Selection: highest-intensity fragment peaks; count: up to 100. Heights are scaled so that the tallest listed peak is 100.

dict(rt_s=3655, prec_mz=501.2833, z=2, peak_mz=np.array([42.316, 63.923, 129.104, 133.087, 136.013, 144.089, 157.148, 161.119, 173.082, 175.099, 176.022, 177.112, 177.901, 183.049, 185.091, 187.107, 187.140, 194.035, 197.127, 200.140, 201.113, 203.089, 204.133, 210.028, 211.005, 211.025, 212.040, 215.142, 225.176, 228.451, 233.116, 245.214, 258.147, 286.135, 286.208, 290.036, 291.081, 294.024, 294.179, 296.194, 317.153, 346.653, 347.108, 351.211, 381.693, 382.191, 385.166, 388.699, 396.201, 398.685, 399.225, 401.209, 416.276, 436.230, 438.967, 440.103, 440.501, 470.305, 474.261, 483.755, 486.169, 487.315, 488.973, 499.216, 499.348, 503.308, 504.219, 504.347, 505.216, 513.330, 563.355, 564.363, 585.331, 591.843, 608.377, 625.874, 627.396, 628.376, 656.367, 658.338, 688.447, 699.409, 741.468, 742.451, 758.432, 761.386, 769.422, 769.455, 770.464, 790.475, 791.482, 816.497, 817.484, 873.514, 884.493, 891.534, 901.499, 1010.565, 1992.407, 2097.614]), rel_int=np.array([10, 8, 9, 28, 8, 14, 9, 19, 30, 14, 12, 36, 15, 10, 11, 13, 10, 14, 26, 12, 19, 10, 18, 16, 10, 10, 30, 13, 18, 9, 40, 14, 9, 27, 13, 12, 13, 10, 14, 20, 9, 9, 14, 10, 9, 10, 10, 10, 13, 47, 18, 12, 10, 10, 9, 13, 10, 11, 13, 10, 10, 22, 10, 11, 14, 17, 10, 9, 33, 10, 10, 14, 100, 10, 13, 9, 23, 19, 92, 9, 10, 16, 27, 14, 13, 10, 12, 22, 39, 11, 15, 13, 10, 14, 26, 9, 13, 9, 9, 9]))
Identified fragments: {"y2": 233.116, "b4": 470.305, "b5": 585.331, "b6": 656.367, "b7": 769.455, "b8": 884.493, "y4-H2O": 399.225, "a6": 628.376}
Proposed sequence: RLSLDALDV (high)
Intensity explained: 20% | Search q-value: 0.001 | Organism: Chlamydomonas reinhardtii | Precursor neutral mass: 1000.552 Da

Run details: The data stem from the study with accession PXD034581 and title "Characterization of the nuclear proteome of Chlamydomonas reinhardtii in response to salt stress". Species of origin: Chlamydomonas reinhardtii. Experimental condition: strain: CC-503 cw92 mt+; material: cells; extract: nuclear proteins; medium: TAP medium; time: 24 h. The protease here was trypsin. Instrument of acquisition: maXis.